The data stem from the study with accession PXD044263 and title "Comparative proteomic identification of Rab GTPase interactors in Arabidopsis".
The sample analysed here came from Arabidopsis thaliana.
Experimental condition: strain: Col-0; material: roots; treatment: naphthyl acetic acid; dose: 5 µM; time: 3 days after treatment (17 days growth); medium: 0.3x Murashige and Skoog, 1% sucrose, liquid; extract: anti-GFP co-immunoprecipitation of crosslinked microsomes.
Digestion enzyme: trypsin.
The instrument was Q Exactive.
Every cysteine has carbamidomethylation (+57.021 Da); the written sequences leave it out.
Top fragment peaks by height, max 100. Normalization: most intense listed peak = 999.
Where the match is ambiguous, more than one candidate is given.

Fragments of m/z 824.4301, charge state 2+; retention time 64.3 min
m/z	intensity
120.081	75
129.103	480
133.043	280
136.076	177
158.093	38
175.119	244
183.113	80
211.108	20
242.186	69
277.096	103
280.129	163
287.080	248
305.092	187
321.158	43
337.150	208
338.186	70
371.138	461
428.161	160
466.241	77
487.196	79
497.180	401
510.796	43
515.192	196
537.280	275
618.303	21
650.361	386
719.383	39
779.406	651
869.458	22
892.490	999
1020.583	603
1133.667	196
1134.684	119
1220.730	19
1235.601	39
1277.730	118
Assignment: (pyro)-QVCGSLKLELAQYR, 99%
Calculated mass: 1646.8450 Da
Matched intensity: 83%
Cleavages seen: 12 of 13
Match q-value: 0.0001
Protein: ATP synthase subunit alpha, mitochondrial (ATPA, P92549)
Position in protein: 388-401
Stretches of unproven order: Q1-V2
Fragment annotation: 892.490 (y7); 779.406 (y6); 1020.583 (y8); 371.138 (b3); 497.180 (b5-H2O); 650.361 (y5); 133.043 (Imm-C(cam)); 537.280 (y4); 287.080 (internal-CGS-H2O); 175.119 (y1); 515.192 (b5); 1133.667 (y9); 305.092 (internal-CGS); 136.076 (Imm-Y); 428.161 (b4); 1277.730 (y11); 183.113 (a2); 487.196 (a5); 466.241 (y3); 338.186 (y2); 242.186 (internal-LK); 510.796 (y8^2); 321.158 (y2-NH3); 719.383 (y12^2); 158.093 (y1-NH3); 869.458 (b8); 211.108 (b2)